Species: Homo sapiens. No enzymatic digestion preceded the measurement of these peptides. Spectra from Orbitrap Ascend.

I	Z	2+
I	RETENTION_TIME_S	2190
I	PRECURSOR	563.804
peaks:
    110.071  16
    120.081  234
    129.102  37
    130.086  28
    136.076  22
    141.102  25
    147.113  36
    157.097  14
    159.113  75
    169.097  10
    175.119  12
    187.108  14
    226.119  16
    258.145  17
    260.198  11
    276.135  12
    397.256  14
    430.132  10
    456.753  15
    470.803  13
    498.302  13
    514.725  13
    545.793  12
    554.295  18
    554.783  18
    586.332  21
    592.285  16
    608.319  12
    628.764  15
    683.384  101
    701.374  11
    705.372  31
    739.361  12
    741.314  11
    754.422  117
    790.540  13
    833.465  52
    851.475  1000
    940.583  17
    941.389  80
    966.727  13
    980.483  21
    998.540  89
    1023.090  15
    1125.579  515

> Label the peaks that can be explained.
110.071 -> imm H | 120.081 -> imm F | 129.102 -> y1-H2O | 130.086 -> y1-NH3 | 141.102 -> internal PA-CO | 147.113 -> y1 | 169.097 -> internal PA | 226.119 -> internal PAG | 260.198 -> y2 | 276.135 -> b3 | 397.256 -> y3 | 498.302 -> y4 | 592.285 -> internal PAGQTH | 683.384 -> y6 | 754.422 -> y7 | 833.465 -> y8-H2O | 851.475 -> y8 | 998.540 -> y9

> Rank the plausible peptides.
1) AGFPAGQTHLK: confident, 99%

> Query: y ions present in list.
y1, y2, y3, y4, y6, y7, y8 and y9.

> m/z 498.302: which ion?
m/z 498.302 is assigned as y4, that is, the last 4 residues (THLK), charge 1+.

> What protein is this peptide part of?
Deoxyribose-phosphate aldolase (DERA, Q9Y315), residues 127 to 137.